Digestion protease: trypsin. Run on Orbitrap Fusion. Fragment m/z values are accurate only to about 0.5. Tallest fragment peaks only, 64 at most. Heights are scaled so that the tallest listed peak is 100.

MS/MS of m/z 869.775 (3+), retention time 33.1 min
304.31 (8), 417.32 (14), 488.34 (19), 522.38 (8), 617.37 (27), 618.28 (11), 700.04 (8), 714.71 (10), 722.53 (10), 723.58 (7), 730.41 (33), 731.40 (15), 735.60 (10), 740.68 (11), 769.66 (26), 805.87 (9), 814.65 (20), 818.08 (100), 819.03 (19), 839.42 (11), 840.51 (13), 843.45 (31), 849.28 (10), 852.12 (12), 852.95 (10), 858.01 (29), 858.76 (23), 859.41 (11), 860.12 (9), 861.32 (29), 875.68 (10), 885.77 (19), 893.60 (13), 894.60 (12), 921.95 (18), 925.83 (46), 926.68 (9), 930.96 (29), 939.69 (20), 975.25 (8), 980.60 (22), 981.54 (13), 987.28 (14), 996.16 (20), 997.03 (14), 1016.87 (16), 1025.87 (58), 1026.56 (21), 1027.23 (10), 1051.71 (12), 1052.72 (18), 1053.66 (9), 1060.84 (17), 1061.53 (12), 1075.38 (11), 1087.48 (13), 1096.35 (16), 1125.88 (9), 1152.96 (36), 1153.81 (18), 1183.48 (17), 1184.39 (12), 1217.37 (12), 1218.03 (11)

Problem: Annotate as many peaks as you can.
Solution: 304.31 is y2; 417.32 is y3; 488.34 is y4; 617.37 is y5; 618.28 is y5 isotope; 714.71 is b14 2+; 730.41 is y6; 731.40 is y6 isotope; 769.66 is y14 2+; 814.65 is b16 2+; 839.42 is b8-H2O; 858.01 is b17 2+; 893.60 is y7; 925.83 is y17 2+; 939.69 is b18 2+; 975.25 is y18 2+; 980.60 is y8; 981.54 is y8 isotope; 996.16 is b19 2+; 1025.87 is y19 2+; 1051.71 is y9 or b20-H2O 2+; 1060.84 is b20 2+; 1075.38 is y20 2+; 1096.35 is b21 2+; 1125.88 is y21 2+; 1152.96 is b22 2+; 1183.48 is y22 2+; 1217.37 is b23 2+

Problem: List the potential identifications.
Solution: EIDTVTVVNVGGKDEASYLEAIER (99%)